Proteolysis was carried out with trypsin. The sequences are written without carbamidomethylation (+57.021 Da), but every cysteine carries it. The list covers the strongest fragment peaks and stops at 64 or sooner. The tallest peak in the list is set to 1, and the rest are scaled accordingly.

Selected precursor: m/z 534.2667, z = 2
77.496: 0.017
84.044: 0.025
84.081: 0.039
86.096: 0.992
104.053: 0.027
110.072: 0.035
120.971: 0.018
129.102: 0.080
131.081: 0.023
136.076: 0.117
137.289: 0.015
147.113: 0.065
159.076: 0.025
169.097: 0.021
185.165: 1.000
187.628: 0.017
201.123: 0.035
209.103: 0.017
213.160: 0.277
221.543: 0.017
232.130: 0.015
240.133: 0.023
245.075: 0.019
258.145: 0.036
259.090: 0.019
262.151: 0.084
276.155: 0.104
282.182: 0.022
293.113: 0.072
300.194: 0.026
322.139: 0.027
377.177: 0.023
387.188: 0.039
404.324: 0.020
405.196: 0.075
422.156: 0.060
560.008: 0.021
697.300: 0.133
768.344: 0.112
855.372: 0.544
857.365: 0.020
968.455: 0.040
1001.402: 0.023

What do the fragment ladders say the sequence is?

Precursor m/z 534.2667, charge 2+, neutral mass 1066.519 Da.

With water plus a proton (19.018) as the starting point, the y ladder from the C-terminus reads:
y1 147.113: +128.095 = K
y2 276.155: +129.042 = E
y3 405.196: +129.041 = E
y5 697.300: +292.104 = a gap that could be E + Y
y6 768.344: +71.044 = A
y7 855.372: +87.028 = S
y8 968.455: +113.083 = L/I
From the last y ion to the whole peptide (MH+): 99.07 = V

b series read N-terminus first; origin at a proton (1.007):
b2 213.160: +212.153 = a gap that could be L/I + V
b3 300.194: +87.034 = S

From these steps alone: VLSA[292.104 Da]EEK. L = Leu or Ile.

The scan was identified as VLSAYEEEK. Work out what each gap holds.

292.104 = YE (calculated 292.106)
Whole peptide: calculated 1066.518 Da, measured 1066.519.

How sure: near certain, 99%
Labelled peaks:
* 84.04 = imm(E-H2O)
* 84.08 = imm(K-NH3)
* 86.10 = imm(L/I)
* 129.10 = y1-H2O+
* 131.08 = internal SA-CO
* 136.08 = imm(Y)
* 147.11 = y1+
* 159.08 = internal SA
* 185.17 = a2+
* 201.12 = internal LS
* 213.16 = b2+
* 258.15 = y2-H2O+
* 259.09 = internal EE
* 276.16 = y2+
* 282.18 = b3-H2O+
* 293.11 = internal YE
* 300.19 = b3+
* 322.14 = internal SAY
* 387.19 = y3-H2O+
* 405.20 = y3+
* 422.16 = internal YEE
* 697.30 = y5+
* 768.34 = y6+
* 855.37 = y7+
* 968.46 = y8+